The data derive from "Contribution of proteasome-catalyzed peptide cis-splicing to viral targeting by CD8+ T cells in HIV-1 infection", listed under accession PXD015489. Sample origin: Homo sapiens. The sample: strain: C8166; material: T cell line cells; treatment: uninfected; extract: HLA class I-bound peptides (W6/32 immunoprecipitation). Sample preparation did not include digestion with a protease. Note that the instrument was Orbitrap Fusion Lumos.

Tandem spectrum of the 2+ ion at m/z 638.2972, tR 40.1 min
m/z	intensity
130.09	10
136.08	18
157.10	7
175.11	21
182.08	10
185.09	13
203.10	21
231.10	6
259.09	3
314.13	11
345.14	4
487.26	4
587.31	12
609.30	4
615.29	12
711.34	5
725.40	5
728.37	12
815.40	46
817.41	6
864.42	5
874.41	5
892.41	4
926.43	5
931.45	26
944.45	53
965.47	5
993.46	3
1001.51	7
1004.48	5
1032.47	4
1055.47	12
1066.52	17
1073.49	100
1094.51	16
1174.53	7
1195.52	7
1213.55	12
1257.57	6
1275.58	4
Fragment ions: y1 = 182.08, y2 = 345.14, y4 = 615.29, y5 = 728.37, y6 = 815.40, y7 = 944.45, y8 = 1073.49, y9 = 1174.53, b2 = 203.10, b7 = 817.41, b8 = 931.45, b9 = 1094.51, y5-NH3 = 711.34, y7-H2O = 926.43, y8-H2O = 1055.47, b2-H2O = 185.09, b3-H2O = 314.13, a2 = 175.11, a9 = 1066.52, precursor = 1275.58, int. TE = 231.10, int. EE = 259.09, immonium Y = 136.08
Interpretation: TTEESLRNYY
Reliability: 99%
PTMs: none
Molecular formula: C55H82N14O21
Explained intensity: 81%
Bonds covered: 9 of 9
Observed mass: 1274.580 Da